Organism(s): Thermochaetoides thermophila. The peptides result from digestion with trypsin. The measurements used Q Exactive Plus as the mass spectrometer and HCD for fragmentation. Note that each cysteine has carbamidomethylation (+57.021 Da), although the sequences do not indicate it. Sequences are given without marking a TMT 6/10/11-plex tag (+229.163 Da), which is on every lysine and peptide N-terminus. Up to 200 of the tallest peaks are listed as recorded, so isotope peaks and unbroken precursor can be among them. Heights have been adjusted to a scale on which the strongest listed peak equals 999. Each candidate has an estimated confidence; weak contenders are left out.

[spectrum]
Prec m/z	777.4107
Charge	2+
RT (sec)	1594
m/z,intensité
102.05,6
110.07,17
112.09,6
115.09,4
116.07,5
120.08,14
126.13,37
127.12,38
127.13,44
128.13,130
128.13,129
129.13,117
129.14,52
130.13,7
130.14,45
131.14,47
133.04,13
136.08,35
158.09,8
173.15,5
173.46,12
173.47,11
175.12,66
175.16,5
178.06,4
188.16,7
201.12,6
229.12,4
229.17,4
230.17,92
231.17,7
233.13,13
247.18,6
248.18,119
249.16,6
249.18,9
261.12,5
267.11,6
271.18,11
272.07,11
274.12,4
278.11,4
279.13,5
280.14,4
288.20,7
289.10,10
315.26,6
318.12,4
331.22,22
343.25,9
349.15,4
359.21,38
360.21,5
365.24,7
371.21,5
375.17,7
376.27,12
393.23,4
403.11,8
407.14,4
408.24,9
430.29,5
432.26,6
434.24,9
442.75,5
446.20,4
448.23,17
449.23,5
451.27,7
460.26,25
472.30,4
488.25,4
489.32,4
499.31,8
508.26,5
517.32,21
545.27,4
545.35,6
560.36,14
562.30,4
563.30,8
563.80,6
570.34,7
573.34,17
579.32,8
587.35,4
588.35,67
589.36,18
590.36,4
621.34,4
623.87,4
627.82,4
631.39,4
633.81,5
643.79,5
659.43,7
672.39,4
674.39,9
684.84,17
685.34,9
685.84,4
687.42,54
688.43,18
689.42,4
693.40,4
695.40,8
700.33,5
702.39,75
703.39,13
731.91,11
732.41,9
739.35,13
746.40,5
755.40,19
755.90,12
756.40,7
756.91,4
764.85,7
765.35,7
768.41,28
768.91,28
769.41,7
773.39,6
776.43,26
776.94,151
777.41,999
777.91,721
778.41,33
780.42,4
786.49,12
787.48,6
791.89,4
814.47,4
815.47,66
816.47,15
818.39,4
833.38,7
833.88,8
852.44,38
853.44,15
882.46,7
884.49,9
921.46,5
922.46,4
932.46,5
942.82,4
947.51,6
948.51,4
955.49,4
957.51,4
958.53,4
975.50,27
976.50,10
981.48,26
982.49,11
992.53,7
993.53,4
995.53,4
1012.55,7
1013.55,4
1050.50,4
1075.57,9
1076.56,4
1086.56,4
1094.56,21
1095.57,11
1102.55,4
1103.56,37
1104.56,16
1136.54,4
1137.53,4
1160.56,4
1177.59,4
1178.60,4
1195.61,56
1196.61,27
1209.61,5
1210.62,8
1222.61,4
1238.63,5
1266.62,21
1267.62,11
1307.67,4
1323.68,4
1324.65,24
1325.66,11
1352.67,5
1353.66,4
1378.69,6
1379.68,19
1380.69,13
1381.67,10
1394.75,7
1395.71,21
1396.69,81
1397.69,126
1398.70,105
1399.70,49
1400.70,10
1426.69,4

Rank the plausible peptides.
#1 ETLELCQYIR [confident, 99%]

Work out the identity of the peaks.
102.05 imm. E, 112.09 imm. R-NH3, 126.13 reporter ion, 127.12 reporter ion, 127.13 reporter ion, 128.13 reporter ion, 128.13 reporter ion, 129.13 reporter ion, 129.14 reporter ion, 130.13 reporter ion, 130.14 reporter ion, 131.14 reporter ion, 133.04 imm. C(cam), 136.08 imm. Y, 158.09 y1-NH3, 175.12 y1, 230.17 tag ion, 231.17 tag ion+i, 271.18 y2-NH3, 288.20 y2, 331.22 a1, 359.21 b1, 360.21 b1+i, 432.26 a2, 434.24 y3-NH3, 451.27 y3, 460.26 b2, 545.35 a3, 562.30 y4-NH3, 573.34 b3, 579.32 y4, 674.39 a4, 702.39 b4, 703.39 b4+i, 739.35 y5, 768.41 precursor-H2O^2, 768.91 precursor-H2O^2+i, 769.41 precursor-H2O^2+2i, 777.41 precursor^2, 777.91 precursor^2+i, 778.41 precursor^2+2i, 815.47 b5, 816.47 b5+i, 852.44 y6, 853.44 y6+i, 947.51 a6, 948.51 a6+i, 975.50 b6, 976.50 b6+i, 981.48 y7, 982.49 y7+i, 1075.57 a7, 1076.56 y8-H2O, 1094.56 y8, 1095.57 y8+i, 1103.56 b7, 1104.56 b7+i, 1177.59 y9-H2O, 1178.60 y9-NH3, 1195.61 y9, 1196.61 y9+i, 1238.63 a8, 1266.62 b8, 1267.62 b8+i

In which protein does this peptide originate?
Uncharacterized protein (CTHT_0047520, G0S9X5, Chaetomium thermophilum), residues 354 to 363.

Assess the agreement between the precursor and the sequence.
Since the calculated m/z is 777.4134, the error works out to -3.5 ppm.

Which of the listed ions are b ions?
b1, b2, b3, b4, b5, b6, b7 and b8.